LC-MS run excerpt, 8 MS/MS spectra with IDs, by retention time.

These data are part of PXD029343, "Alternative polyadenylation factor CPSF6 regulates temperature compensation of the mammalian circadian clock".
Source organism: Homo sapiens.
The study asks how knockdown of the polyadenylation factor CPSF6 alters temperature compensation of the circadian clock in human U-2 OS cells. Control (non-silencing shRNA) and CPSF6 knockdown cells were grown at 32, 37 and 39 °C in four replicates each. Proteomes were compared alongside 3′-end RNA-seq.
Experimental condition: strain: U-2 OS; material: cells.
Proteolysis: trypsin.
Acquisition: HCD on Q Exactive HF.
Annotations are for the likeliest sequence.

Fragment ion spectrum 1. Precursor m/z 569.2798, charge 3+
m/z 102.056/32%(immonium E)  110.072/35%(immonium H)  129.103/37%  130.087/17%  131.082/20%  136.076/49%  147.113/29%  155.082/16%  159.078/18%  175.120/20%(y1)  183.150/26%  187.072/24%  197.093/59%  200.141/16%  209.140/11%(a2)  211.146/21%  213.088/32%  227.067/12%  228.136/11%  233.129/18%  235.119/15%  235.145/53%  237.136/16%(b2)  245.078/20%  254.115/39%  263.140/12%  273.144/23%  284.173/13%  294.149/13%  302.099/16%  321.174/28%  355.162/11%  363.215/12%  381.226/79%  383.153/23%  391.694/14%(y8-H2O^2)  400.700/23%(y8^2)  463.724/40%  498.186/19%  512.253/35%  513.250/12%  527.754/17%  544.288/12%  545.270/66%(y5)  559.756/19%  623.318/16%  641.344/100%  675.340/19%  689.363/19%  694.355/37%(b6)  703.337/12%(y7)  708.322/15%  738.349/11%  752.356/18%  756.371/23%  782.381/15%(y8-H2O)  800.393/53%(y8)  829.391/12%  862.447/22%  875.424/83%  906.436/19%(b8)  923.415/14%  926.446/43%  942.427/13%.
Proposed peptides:
  HVQSLEPDPGTPGSER (confidence 0.90)
From protein: ADP-ribosylhydrolase ARH3 (ADPRS, Q9NX46)
Location: 54-69
Order not fixed by the main ion series: H1-V2, Q3-E6, P7-D8, G10-T11, P12-E15

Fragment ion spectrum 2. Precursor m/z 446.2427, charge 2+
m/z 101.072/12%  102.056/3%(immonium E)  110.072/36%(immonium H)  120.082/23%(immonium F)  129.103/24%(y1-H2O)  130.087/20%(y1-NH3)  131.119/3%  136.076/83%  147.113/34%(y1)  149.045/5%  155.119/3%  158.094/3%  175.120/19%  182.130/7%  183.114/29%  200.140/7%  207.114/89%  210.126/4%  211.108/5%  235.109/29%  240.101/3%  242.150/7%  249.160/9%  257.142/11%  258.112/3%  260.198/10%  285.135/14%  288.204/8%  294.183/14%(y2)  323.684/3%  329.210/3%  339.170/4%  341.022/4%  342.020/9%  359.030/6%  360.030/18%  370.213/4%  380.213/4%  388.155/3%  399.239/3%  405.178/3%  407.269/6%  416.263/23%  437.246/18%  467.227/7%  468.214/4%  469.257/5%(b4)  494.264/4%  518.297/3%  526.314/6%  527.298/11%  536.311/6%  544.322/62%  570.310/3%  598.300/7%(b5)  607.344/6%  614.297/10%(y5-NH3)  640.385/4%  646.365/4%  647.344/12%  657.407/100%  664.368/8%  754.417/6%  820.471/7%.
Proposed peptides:
  LFAHEFK (confidence 0.90)
From protein: FRAS1-related extracellular matrix protein 3 (FREM3, P0C091)
Location: 1196-1202
Order not fixed by the main ion series: L1-H4

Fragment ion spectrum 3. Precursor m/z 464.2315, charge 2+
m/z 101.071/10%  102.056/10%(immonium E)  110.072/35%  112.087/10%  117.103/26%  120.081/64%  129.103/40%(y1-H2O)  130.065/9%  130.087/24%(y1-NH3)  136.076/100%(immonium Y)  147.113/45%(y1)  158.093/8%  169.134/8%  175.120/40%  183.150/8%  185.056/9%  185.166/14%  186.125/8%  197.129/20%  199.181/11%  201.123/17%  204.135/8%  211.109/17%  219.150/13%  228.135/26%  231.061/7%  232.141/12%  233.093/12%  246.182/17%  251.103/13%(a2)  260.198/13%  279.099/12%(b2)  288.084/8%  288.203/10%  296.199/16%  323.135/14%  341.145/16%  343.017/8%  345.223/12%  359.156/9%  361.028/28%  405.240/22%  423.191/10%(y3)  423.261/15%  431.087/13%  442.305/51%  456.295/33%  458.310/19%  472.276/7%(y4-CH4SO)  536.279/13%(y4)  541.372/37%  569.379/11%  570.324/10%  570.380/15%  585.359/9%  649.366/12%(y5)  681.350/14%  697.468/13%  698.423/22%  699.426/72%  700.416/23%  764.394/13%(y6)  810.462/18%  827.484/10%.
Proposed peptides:
  YDILM[+15.9949]EK (confidence 0.99)
From protein: General transcription factor 3C polypeptide 1 (GTF3C1, Q12789)
Location: 255-261
Order not fixed by the main ion series: M5-E6

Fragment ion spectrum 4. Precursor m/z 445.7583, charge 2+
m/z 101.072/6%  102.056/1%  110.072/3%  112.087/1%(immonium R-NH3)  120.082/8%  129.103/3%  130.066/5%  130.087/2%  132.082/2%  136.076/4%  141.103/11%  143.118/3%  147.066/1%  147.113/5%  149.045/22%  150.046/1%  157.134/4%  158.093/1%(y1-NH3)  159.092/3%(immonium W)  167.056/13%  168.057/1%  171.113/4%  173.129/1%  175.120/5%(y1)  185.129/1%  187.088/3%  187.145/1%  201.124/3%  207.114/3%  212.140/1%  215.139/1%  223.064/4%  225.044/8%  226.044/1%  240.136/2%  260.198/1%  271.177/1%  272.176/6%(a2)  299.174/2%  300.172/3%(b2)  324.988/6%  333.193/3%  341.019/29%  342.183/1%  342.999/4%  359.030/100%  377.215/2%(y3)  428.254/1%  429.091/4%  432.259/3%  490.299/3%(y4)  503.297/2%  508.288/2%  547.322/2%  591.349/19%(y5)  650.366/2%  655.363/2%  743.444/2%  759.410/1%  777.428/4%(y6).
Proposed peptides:
  LWTLTTR (confidence 0.90)
From protein: Leucine--tRNA ligase, mitochondrial (LARS2, Q15031)
Location: 695-701
Order not fixed by the main ion series: none

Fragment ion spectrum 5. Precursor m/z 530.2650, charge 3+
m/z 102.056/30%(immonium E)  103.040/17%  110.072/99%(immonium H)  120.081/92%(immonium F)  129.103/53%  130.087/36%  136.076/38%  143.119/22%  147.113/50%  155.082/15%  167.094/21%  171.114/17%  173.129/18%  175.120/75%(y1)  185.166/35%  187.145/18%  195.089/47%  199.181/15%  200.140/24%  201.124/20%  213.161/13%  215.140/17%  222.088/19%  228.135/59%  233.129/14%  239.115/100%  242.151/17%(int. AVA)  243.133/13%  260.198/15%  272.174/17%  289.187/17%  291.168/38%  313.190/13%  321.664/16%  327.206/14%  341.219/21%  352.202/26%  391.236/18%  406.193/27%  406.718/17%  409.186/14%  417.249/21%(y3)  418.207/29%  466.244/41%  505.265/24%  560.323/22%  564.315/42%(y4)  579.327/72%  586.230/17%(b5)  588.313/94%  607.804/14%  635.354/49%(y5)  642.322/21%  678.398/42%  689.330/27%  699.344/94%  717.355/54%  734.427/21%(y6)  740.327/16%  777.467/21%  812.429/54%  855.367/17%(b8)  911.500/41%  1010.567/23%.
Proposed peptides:
  DHM[+15.9949]VSPTAVAFLER (confidence 0.90)
From protein: Syntaxin-10 (STX10, O60499)
Location: 104-117
Order not fixed by the main ion series: D1-S5, P6-A8, L12-E13

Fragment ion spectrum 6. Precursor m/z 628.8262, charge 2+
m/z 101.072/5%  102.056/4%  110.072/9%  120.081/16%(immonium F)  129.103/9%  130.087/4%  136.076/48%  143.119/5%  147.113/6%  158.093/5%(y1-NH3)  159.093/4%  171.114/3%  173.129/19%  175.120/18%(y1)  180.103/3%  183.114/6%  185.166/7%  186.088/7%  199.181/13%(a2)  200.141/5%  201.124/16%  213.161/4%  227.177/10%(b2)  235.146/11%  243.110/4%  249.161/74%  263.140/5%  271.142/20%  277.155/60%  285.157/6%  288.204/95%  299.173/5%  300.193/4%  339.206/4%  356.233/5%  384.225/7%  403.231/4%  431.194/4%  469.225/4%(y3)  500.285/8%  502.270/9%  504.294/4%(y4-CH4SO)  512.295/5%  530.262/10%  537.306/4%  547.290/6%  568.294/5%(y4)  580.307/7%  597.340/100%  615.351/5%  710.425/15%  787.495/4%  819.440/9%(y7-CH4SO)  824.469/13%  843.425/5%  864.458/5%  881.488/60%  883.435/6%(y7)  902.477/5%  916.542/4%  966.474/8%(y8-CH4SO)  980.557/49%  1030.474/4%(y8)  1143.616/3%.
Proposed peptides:
  LLM[+15.9949]SDIVFM[+15.9949]R (confidence 0.90)
From protein: Ribosome biogenesis protein BMS1 homolog (BMS1, Q14692)
Location: 1090-1099
Order not fixed by the main ion series: S4-I6, F8-M9
Probable second peptide in the scan: IYVGNLPPDIR (2+), giving 277.16: b2 | 288.20: y2 | 403.23: y3 | 500.29: y4 | 547.29: b5 | 597.34: y5 | 710.43: y6 | 824.47: y7 | 881.49: y8 | 980.56: y9 | 1143.62: y10

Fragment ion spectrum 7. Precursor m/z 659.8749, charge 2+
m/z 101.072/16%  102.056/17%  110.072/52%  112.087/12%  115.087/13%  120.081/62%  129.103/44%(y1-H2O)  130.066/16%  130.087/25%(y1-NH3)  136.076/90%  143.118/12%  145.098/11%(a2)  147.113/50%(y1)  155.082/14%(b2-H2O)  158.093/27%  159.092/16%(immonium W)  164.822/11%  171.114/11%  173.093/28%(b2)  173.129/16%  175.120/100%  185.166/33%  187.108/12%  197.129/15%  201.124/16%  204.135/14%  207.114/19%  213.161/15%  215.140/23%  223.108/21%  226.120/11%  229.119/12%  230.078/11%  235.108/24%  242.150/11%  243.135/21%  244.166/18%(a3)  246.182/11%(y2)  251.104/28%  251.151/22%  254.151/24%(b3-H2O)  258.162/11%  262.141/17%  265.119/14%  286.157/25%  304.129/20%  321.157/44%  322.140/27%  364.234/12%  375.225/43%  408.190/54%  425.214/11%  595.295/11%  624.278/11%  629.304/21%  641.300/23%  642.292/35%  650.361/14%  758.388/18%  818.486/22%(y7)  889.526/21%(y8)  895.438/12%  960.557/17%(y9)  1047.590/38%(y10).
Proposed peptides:
  ATVSAATATWLVK (confidence 0.99)
From protein: RUS family member 1 (RUSF1, Q96GQ5)
Location: 126-138
Order not fixed by the main ion series: A1-T2, T7-L11

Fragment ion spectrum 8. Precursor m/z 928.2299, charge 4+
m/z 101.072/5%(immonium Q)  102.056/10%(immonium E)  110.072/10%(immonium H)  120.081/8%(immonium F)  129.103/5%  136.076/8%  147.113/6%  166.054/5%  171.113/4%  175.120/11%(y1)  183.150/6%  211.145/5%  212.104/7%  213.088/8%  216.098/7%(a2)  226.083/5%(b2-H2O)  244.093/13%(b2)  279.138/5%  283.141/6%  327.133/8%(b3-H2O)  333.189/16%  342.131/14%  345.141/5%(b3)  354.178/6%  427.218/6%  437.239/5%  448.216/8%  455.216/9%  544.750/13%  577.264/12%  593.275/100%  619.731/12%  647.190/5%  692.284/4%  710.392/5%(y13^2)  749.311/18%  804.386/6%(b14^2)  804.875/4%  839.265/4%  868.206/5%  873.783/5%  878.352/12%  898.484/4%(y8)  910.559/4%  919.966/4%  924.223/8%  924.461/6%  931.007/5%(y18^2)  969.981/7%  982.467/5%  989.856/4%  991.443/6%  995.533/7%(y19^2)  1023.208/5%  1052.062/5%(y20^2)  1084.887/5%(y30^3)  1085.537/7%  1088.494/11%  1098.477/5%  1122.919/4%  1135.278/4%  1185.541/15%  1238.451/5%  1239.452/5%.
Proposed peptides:
  NETLDATHLAEFHQIEGVVADHGLTLGHLM[+15.9949]GVLR (confidence 0.90)
From protein: Phenylalanine--tRNA ligase alpha subunit (FARSA, Q9Y285)
Location: 359-392
Order not fixed by the main ion series: N1-E2, D5-Q14, G17-D21, H22-L26, G27-L33